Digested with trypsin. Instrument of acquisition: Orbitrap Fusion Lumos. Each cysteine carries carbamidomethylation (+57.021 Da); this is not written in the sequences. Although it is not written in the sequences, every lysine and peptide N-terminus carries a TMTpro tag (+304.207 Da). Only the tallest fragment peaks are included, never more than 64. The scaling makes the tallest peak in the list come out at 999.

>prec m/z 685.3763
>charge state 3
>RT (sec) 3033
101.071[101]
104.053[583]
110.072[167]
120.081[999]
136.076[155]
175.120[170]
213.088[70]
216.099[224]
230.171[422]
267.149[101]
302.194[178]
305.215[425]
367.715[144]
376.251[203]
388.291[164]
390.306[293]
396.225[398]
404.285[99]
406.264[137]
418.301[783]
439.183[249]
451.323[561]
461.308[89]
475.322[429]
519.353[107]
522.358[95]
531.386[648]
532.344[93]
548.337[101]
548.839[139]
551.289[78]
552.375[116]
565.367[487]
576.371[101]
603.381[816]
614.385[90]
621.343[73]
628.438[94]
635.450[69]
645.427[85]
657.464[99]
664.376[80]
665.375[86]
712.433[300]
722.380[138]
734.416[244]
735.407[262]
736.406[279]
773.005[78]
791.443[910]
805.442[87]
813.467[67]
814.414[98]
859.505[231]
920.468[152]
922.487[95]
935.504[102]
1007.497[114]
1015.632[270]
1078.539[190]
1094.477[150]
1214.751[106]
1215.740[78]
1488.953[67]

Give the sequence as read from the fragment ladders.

The precursor, m/z 685.3763 with charge state 3+, has neutral mass 2053.107 Da.

The y ions, taken from the C-terminus, build up from water plus a proton (19.018):
y1 451.323: +432.305 = K(+304.21)
y2 565.367: +114.044 = N
y3 712.433: +147.066 = F
y4 859.505: +147.072 = F
Final y -> MH+: 1194.61 = a gap of unknown composition

b series from the N-terminal end, starting value H+ (1.007):
b1 376.251: +375.244 = A with the terminal +304.21
b2 475.322: +99.071 = V
b3 603.381: +128.059 = Q
b4 734.416: +131.035 = M
b5 791.443: +57.027 = G
b6 922.487: +131.044 = M

The complement of y 859.505 lies 273.13 from b 922.487: possibly C(+57.02) + L/I, or S + W (order not shown)

Putting the steps together: AVQMGM[273.13]FFNK. This is not a full sequence.

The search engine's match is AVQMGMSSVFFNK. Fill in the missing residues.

273.13 = SSV (calculated 273.132)
Its calculated mass is 2053.099 Da, and the precursor gives 2053.107.

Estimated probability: 99%
Ion assignments: 120.081 is F immonium, 791.443 is b(5), 603.381 is b(3), 104.053 is M immonium, 451.323 is y(1), 565.367 is y(2), 475.322 is b(2), 305.215 is tag ion, 712.433 is y(3), 734.416 is b(4), 859.505 is y(4), 376.251 is b(1), 1078.539 is b(8)-H2O, 548.337 is y(2)-NH3, 101.071 is Q immonium, 922.487 is b(6)